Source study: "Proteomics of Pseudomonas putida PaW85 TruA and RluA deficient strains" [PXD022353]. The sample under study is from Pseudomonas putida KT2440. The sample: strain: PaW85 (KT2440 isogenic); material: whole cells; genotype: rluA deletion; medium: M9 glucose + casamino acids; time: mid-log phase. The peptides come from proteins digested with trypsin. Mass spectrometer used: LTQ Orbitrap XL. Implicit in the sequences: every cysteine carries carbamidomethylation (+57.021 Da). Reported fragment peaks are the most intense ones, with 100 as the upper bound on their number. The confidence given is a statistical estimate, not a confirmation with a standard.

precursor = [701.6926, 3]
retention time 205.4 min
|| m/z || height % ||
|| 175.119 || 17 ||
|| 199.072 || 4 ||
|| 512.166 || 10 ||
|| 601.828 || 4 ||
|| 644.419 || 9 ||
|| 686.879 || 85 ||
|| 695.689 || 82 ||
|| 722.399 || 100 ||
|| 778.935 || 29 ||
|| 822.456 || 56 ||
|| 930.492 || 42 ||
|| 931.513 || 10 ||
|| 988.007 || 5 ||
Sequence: QDSESLAGLSNELDTLVRR
Confidence in the match: 0.99
Elemental formula: C86H147N27O34
Theoretical neutral mass: 2102.0604 Da
Precursor mass error: -2.1 ppm
Intensity explained: 95%
Bonds covered: 9 of 18
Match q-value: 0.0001
Source protein: Methyl-accepting chemotaxis transducer (PP_0584, Q88QB0)
Protein's organism: Pseudomonas putida
Precursor neutral mass: 2102.056 Da
Stretches of unproven order: S3-E4, G8-L9, S10-D14, T15-R18
Marked peaks:
175.119: y(1)+
601.828: y(10)++
644.419: y(5)+
686.879: y(12)++
695.689: prec-H2O+++
722.399: y(13)++
778.935: y(14)++
822.456: y(15)++
930.492: y(17)++
988.007: y(18)++